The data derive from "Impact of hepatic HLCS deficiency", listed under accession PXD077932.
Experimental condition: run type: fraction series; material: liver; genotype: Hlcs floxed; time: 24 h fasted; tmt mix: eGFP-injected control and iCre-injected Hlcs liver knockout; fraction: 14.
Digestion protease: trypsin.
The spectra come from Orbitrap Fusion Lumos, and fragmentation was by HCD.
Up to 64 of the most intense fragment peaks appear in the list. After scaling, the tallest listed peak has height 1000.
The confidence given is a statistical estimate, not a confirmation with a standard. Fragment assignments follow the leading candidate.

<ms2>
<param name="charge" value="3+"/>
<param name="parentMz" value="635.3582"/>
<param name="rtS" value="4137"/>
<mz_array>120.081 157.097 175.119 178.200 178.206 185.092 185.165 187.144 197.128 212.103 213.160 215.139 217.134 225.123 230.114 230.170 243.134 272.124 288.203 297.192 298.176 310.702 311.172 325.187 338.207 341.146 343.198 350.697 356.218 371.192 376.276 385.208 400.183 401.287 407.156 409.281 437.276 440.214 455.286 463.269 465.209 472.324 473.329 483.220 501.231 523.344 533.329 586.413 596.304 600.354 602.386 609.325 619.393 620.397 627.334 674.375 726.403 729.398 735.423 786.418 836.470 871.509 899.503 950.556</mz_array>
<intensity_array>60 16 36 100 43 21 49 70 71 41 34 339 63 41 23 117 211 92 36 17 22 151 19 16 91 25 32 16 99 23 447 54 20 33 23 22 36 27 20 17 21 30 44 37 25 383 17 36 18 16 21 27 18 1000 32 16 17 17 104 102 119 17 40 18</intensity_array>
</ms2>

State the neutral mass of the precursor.
1903.053 Da; that is (m/z − 1.00728) times 3.

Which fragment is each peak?
y1 376.276, y2 523.344, y3 620.397, y3^2 310.702, y4 735.423, y5 836.470, b2 243.134, b3 356.218, b4 455.286, b6 627.334, b7 726.403, y3-H2O 602.386, b2-H2O 225.123, b3-H2O 338.207, b4-H2O 437.276, b6-H2O 609.325, a2 215.139, internal VG 157.097, internal LV-CO 185.165, internal GAT-H2O 212.103, internal LV 213.160, internal GAT 230.114, internal VGD 272.124, internal GATI 343.198, internal VGDV 371.192, internal LVGD 385.208, imm(F) 120.081, intact tag 230.170

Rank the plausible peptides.
EILVGDVGATITDPFK[+229.1629]
Match probability: 99%
Not ruled out: -

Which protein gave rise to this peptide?
Destrin (Dstn, Q9R0P5), residues 54 to 69.

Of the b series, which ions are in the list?
b2, b3, b4, b6 and b7.